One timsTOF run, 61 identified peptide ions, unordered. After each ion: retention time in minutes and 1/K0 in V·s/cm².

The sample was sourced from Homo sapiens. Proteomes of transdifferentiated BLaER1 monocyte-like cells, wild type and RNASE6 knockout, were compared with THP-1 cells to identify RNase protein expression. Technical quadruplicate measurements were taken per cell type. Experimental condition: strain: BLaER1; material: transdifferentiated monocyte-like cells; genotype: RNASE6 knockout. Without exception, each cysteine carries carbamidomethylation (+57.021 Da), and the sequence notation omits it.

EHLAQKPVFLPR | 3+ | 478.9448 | 28.4 min | 0.820
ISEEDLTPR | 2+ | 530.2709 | 29.1 min | 0.856
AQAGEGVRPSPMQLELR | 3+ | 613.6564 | 45.5 min | 0.835
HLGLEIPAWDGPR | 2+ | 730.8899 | 68.9 min | 1.038
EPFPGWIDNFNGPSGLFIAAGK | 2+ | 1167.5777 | 90.8 min | 1.251
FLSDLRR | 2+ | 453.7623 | 20.6 min | 0.815
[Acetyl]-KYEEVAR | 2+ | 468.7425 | 9.4 min | 0.838
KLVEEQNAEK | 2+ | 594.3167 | 6.1 min | 0.901
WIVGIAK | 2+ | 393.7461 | 48.1 min | 0.742
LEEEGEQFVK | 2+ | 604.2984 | 29.1 min | 0.906
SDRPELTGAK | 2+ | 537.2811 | 7.6 min | 0.880
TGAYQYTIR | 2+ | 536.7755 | 24.6 min | 0.841
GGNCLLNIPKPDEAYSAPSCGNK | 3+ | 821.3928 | 58.1 min | 0.944
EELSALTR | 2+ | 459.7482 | 19.6 min | 0.797
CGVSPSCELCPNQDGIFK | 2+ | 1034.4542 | 61.0 min | 1.143
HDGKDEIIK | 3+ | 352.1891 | 6.0 min | 0.704
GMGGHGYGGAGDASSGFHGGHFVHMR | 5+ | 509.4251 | 28.0 min | 0.844
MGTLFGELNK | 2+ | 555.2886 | 58.4 min | 0.877
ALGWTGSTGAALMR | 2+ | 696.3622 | 62.1 min | 0.972
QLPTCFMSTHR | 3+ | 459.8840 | 36.5 min | 0.750
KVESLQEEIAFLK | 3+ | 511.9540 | 67.5 min | 0.787
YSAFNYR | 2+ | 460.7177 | 26.1 min | 0.815
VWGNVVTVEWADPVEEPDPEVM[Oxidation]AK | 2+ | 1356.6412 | 83.3 min | 1.367
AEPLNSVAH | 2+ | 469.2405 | 15.2 min | 0.816
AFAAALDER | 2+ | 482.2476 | 30.3 min | 0.824
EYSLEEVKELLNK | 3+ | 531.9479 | 73.8 min | 0.808
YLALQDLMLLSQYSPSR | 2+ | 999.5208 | 90.3 min | 1.182
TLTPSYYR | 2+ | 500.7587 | 24.9 min | 0.845
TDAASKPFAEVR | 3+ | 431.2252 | 17.9 min | 0.725
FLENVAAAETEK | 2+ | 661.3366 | 40.4 min | 0.953
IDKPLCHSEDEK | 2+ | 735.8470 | 6.7 min | 0.981
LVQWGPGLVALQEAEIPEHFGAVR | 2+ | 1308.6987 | 86.4 min | 1.516
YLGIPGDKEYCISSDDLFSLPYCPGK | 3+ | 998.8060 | 85.1 min | 0.992
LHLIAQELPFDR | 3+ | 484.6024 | 66.4 min | 0.759
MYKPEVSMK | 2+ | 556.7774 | 20.5 min | 0.932
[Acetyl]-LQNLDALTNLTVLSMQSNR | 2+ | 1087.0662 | 90.7 min | 1.222
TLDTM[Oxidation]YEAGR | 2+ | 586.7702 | 8.0 min | 0.939
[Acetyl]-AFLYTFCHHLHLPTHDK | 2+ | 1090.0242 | 85.0 min | 1.211
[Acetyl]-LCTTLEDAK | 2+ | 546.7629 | 29.4 min | 0.854
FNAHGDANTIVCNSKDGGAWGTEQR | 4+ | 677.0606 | 34.9 min | 0.913
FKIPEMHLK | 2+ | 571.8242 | 45.3 min | 0.906
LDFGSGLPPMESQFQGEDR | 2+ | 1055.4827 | 75.6 min | 1.183
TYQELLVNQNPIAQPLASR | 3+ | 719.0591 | 72.7 min | 0.898
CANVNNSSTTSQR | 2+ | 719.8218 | 2.9 min | 0.946
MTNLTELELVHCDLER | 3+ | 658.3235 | 69.2 min | 0.939
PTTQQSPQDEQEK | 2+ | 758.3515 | 6.2 min | 0.971
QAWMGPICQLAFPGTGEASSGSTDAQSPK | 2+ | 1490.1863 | 82.8 min | 1.402
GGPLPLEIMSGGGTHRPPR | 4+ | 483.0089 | 50.0 min | 0.793
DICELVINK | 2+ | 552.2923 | 48.8 min | 0.888
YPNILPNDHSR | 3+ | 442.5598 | 31.5 min | 0.737
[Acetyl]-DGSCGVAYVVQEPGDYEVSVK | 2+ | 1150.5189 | 71.2 min | 1.225
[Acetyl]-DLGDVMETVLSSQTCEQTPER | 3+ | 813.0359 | 64.4 min | 1.007
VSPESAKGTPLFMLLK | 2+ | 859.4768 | 71.0 min | 1.064
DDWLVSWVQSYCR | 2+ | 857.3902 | 89.8 min | 1.060
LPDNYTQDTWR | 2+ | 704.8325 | 42.1 min | 0.970
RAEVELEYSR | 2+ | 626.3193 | 19.9 min | 0.934
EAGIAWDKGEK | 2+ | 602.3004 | 17.5 min | 0.931
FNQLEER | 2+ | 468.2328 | 13.1 min | 0.810
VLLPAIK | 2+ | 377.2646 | 46.5 min | 0.739
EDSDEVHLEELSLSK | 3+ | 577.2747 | 53.8 min | 0.845
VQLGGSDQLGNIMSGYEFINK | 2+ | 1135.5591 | 84.1 min | 1.271